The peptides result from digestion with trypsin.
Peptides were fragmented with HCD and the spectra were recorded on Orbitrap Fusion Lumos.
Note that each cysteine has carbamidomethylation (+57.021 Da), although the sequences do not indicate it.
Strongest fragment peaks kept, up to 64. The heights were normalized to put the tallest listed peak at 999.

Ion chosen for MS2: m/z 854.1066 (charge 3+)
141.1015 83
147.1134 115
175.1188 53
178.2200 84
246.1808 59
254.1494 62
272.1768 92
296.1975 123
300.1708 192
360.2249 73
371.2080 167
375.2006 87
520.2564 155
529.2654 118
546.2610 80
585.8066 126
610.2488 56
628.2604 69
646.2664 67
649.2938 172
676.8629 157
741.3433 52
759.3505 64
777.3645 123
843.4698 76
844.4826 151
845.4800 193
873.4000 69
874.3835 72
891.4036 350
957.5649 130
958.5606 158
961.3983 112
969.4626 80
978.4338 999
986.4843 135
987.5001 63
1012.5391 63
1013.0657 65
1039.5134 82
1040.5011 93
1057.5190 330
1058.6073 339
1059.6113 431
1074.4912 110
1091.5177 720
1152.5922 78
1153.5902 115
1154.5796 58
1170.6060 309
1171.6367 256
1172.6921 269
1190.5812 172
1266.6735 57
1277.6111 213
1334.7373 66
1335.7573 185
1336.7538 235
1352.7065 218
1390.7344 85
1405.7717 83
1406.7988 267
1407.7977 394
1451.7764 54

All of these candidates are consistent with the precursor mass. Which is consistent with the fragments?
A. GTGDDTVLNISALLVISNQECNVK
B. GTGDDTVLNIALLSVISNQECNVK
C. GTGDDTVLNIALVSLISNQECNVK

B, which is GTGDDTVLNIALLSVISNQECNVK. Looking at matched b and y ions, we get 15 for A, 18 for B and 16 for C.

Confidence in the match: near certain
Annotation:
- 147.1134: y1
- 246.1808: y2
- 360.2249: y3
- 520.2564: y4
- 546.2610: y9^2+
- 628.2604: b7-H2O
- 646.2664: b7
- 649.2938: y5
- 741.3433: b8-H2O
- 759.3505: b8
- 777.3645: y6
- 873.4000: b9
- 874.3835: y7-NH3
- 891.4036: y7
- 961.3983: y8-NH3
- 969.4626: b10-NH3
- 978.4338: y8
- 986.4843: b10
- 1039.5134: b11-H2O
- 1040.5011: b11-NH3
- 1057.5190: b11
- 1074.4912: y9-NH3
- 1091.5177: y9
- 1152.5922: b12-H2O
- 1153.5902: b12-NH3
- 1170.6060: b12
- 1190.5812: y10
- 1266.6735: b13-NH3
- 1277.6111: y11
- 1352.7065: b14-H2O
- 1451.7764: b15-H2O